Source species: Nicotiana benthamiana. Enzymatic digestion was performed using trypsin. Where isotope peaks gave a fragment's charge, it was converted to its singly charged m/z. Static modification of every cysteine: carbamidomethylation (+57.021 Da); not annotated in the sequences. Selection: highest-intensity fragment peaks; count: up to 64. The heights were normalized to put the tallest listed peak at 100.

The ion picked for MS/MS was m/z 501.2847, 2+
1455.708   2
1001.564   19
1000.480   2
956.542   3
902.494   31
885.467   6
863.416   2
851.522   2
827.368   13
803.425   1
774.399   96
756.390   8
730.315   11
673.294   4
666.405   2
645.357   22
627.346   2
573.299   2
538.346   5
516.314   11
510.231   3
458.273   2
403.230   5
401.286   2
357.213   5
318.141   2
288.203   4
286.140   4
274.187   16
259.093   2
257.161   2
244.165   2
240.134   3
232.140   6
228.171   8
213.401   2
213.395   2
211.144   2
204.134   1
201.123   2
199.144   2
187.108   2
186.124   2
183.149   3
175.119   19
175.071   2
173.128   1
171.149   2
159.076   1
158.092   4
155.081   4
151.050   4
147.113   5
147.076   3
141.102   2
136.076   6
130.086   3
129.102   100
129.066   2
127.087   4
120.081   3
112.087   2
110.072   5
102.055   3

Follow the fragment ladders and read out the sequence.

Precursor m/z = 501.2847, charge = 2+, neutral mass = 1000.555 Da.

y series, C-terminal residue first, counted from water plus a proton (19.018):
y1 175.119: +156.101 = R
y2 274.187: +99.068 = V
y3 403.230: +129.043 = E
y4 516.314: +113.084 = L/I
y5 645.357: +129.043 = E
y6 774.399: +129.042 = E
y7 902.494: +128.095 = K
Taking the last y ion from MH+ leaves 99.07 = V

The b series is read from the N-terminus and starts from a proton (1.007):
b2 228.171: +227.164 = possibly K + V (order not shown)
b3 357.213: +129.042 = E

The assignment is VKEEIEVR, and calculation gives its mass as 1000.555 Da. The steps do not tell L from I, so the letters chosen there are not shown by the ladders.

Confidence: near certain
Marked peaks: {"y1": 175.119, "y2": 274.187, "y3": 403.230, "y4": 516.314, "y5": 645.357, "y6": 774.399, "y7": 902.494, "b2": 228.171, "b3": 357.213, "y1-NH3": 158.092, "y2-NH3": 257.161, "y5-H2O": 627.346, "y6-H2O": 756.390, "y7-NH3": 885.467, "b2-NH3": 211.144, "precursor": 1001.564, "internal-EE": 259.093, "imm E": 102.055, "imm R-NH3": 112.087}